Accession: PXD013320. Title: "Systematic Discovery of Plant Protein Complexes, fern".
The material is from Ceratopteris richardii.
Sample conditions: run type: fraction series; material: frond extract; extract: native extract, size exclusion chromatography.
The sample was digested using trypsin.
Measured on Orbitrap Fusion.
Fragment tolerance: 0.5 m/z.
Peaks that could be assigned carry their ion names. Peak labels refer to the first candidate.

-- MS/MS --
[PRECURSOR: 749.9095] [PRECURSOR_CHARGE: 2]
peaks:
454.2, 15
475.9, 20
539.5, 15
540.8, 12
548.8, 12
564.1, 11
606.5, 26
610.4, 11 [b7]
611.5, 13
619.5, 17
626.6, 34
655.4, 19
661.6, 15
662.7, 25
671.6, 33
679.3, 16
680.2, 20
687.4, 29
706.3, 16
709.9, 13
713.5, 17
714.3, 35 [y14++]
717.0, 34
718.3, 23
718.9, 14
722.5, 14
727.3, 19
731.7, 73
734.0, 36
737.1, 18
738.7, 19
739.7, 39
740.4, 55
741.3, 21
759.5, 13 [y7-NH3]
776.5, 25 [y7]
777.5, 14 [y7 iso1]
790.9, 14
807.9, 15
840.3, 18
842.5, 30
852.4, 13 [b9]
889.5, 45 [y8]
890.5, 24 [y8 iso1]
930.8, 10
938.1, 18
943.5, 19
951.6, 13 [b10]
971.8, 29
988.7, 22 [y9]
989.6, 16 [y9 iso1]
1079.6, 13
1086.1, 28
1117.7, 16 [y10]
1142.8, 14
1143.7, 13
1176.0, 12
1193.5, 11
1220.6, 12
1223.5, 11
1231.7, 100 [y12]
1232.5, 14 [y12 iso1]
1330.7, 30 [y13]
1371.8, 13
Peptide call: APVGGEVIEVNTSVK, 99%
Molecular formula: C65H111N17O23
Calculated monoisotopic mass: 1497.8039 Da
Intensity explained: 28%
Termini: one end was not made by the enzyme